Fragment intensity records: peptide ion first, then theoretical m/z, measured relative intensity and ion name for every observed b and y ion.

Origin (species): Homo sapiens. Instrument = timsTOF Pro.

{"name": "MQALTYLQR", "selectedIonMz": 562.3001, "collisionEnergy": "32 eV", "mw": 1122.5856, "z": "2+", "peak_list": [[260.106,62,"b2"],[303.178,40,"y2"],[331.143,23,"b3"],[579.325,21,"y4"],[680.373,87,"y5"],[793.457,48,"y6"],[864.494,100,"y7"],[992.552,28,"y8"]]}

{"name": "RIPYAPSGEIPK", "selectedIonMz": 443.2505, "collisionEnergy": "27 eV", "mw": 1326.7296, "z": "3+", "peak_list": [[270.192,59,"b2"],[364.203,100,"y7(2+)"],[530.309,39,"b4"],[586.322,37,"y11(2+)"],[591.319,14,"b11(2+)"],[601.346,44,"b5"],[630.346,72,"y6"],[727.398,67,"y7"]]}

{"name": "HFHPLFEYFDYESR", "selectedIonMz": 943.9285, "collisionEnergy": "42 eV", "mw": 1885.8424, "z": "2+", "peak_list": [[285.135,100,"b2"],[422.194,83,"b3"],[554.257,45,"y4"],[779.399,43,"b6"],[979.416,76,"y7"],[1108.458,34,"y8"],[1368.611,6,"y10"],[1465.663,52,"y11"]]}

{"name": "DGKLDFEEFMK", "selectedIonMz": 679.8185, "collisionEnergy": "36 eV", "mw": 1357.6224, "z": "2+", "peak_list": [[278.153,70,"y2"],[301.151,38,"b3"],[414.235,100,"b4"],[425.222,40,"y3"],[529.262,43,"b5"],[554.264,52,"y4"],[676.330,14,"b6"],[683.307,49,"y5"],[805.373,8,"b7"],[830.375,53,"y6"],[934.415,25,"b8"],[945.402,79,"y7"],[1058.486,68,"y8"],[1081.484,46,"b9"]]}

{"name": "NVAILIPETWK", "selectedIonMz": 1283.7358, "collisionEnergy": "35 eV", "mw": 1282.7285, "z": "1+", "peak_list": [[434.240,61,"y3"],[511.324,37,"b5"],[660.335,100,"y5"],[773.419,41,"y6"],[1137.630,29,"b10"]]}

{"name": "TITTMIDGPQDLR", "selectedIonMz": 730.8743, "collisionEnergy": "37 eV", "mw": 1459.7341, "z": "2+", "peak_list": [[215.139,100,"b2"],[288.203,70,"y2"],[316.187,89,"b3"],[403.230,78,"y3"],[548.275,23,"b5"],[628.341,32,"y5"],[685.363,53,"y6"],[800.390,85,"y7"],[913.474,61,"y8"],[1044.514,64,"y9"],[1145.562,41,"y10"],[1246.610,53,"y11"]]}